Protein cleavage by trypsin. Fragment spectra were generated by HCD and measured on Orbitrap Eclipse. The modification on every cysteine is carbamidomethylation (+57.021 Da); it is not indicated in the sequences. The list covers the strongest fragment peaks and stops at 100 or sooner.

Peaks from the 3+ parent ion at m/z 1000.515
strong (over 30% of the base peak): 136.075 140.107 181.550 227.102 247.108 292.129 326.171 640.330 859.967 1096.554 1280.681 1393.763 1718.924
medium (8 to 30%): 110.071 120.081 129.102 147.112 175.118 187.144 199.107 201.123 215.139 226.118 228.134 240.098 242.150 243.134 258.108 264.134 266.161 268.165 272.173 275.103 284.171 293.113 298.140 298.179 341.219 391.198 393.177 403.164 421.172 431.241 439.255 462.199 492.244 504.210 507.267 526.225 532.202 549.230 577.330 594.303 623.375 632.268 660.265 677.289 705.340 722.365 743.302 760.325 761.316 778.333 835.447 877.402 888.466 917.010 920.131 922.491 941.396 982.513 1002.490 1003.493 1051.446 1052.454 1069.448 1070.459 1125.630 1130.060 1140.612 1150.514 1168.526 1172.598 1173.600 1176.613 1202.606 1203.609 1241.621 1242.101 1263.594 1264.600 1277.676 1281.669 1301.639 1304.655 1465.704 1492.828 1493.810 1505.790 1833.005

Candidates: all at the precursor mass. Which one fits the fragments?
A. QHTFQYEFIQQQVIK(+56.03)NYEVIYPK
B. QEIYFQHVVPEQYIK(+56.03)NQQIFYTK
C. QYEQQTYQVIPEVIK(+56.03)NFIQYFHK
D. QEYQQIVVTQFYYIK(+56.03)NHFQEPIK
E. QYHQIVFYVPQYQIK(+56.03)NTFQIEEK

C, which is QYEQQTYQVIPEVIK(+56.03)NFIQYFHK. The matched b and y ions number 1 for A, 3 for B, 22 for C, 5 for D and 3 for E.

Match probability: 0.90
Marked peaks: Imm-H 110.071 | Imm-F 120.081 | y(1)-H2O 129.102 | Imm-Y 136.075 | y(1) 147.112 | internal-PE-CO 199.107 | internal-PE 227.102 | internal-QV 228.134 | internal-EQ-H2O 240.098 | internal-IQ 242.150 | internal-EQ 258.108 | a(2) 264.134 | y(2)-H2O 266.161 | b(2)-NH3 275.103 | y(2) 284.171 | b(2) 292.129 | internal-YE 293.113 | internal-PEV 326.171 | internal-QVI 341.219 | internal-YQV 391.198 | a(3) 393.177 | b(3)-H2O 403.164 | b(3) 421.172 | y(3) 431.241 | internal-VIPE 439.255 | internal-TYQV 492.244 | b(4)-NH3 532.202 | b(4) 549.230 | y(4) 594.303 | internal-PEVIK(+56.03) 623.375 | b(5)-NH3 660.265 | b(5) 677.289 | y(5)-NH3 705.340 | y(5) 722.365 | b(6)-H2O 760.325 | b(6)-NH3 761.316 | b(6) 778.333 | y(6) 835.447 | y(13)++ 859.967 | b(7) 941.396 | y(7) 982.513 | b(8)-H2O 1051.446 | b(8)-H2O isotope 1052.454 | b(8) 1069.448 | b(8) isotope 1070.459 | y(8) 1096.554 | b(9)-H2O 1150.514 | b(9) 1168.526 | b(19)++ 1203.609 | b(10)-H2O 1263.594 | b(10)-H2O isotope 1264.600 | y(9) 1280.681 | y(20)-NH3++ 1281.669 | y(10) 1393.763 | y(11) 1492.828 | y(13) 1718.924